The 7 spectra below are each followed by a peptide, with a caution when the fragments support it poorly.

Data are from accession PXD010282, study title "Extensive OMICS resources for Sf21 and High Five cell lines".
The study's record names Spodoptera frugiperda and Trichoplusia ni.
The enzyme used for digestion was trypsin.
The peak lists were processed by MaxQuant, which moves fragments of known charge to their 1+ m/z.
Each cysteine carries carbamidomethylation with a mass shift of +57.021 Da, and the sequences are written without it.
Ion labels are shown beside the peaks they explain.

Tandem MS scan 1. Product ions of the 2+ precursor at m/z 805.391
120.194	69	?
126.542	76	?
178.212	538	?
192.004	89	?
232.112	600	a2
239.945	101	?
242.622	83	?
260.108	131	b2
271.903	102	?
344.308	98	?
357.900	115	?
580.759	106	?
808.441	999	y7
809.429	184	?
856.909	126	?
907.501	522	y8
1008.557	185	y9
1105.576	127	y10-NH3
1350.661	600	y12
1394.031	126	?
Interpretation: CVNNNTVGTFNTIR
Est. probability: 90%
Calculated monoisotopic mass: 1608.7678 Da
Intensity explained: 64%
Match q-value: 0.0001
Observed mass: 1608.767 Da

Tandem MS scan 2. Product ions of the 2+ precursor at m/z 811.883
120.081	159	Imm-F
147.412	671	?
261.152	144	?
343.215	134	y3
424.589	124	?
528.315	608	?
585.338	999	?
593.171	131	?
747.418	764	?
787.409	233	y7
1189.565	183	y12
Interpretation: SAFQGGSNSPPYSPAR
Est. probability: 60%
Observed mass: 1621.751 Da

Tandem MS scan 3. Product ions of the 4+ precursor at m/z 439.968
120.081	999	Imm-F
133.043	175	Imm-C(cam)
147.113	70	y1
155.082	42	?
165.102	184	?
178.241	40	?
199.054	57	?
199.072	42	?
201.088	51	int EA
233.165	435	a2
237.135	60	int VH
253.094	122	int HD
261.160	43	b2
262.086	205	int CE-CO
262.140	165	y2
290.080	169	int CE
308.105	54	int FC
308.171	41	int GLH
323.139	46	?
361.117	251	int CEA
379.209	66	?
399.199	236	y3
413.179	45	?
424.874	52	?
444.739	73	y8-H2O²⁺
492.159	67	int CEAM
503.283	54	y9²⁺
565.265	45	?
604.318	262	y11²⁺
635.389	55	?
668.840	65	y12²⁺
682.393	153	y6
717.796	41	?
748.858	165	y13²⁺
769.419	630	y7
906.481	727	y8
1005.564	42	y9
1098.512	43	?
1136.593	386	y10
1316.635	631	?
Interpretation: LFCEAMVHSLGLHDK
Est. probability: 99%
Calculated monoisotopic mass: 1755.8436 Da
Intensity explained: 80%
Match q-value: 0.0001
Observed mass: 1755.843 Da

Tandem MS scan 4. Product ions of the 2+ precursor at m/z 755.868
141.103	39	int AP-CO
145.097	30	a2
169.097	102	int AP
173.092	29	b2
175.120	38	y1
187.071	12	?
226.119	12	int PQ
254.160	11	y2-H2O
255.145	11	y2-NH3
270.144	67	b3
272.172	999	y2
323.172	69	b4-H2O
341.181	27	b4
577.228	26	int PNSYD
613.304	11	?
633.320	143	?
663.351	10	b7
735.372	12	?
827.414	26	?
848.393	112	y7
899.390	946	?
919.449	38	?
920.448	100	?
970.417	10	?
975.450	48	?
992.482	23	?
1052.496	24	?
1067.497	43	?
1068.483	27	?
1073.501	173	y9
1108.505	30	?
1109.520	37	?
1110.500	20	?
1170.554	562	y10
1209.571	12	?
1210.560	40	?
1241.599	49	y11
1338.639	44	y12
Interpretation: TAPAPPQPNSYDPR
Est. probability: 99%
Calculated monoisotopic mass: 1509.7212 Da
Intensity explained: 60%
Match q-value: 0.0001
Observed mass: 1509.721 Da

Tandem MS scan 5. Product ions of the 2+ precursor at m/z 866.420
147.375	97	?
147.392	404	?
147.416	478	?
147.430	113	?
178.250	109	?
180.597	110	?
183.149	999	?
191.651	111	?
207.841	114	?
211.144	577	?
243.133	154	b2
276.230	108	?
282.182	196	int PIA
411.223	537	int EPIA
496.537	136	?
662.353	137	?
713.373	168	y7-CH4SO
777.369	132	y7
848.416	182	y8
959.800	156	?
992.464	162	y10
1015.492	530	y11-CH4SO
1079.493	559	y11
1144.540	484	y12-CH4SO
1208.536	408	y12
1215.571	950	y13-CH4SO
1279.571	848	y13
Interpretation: LEPIAESSGANNGAM[Oxidation]VR
Est. probability: 90%
Calculated monoisotopic mass: 1730.8257 Da
Intensity explained: 59%
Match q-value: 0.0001
Observed mass: 1730.825 Da

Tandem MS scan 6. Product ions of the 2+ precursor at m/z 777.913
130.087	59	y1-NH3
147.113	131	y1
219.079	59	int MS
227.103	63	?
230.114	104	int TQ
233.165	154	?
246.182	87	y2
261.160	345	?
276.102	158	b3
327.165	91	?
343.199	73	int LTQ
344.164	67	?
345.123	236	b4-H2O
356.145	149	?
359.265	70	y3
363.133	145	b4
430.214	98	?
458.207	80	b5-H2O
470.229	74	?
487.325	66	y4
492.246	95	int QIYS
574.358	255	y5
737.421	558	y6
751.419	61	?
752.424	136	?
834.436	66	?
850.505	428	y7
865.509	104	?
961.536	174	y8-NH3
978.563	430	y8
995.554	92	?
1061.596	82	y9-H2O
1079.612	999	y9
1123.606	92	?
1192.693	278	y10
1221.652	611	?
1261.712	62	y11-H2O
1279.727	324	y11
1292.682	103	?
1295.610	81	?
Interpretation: SGMSLTQIYSQLVK
Est. probability: 99%
Calculated monoisotopic mass: 1553.8123 Da
Intensity explained: 67%
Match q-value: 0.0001
Observed mass: 1553.811 Da

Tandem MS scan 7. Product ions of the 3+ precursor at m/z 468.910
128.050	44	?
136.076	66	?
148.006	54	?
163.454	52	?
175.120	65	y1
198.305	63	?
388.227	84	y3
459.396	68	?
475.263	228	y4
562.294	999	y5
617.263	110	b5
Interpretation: QMIEDLISSVNR
Est. probability: 90%
Calculated monoisotopic mass: 1403.7079 Da
Intensity explained: 81%
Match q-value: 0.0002
Observed mass: 1403.708 Da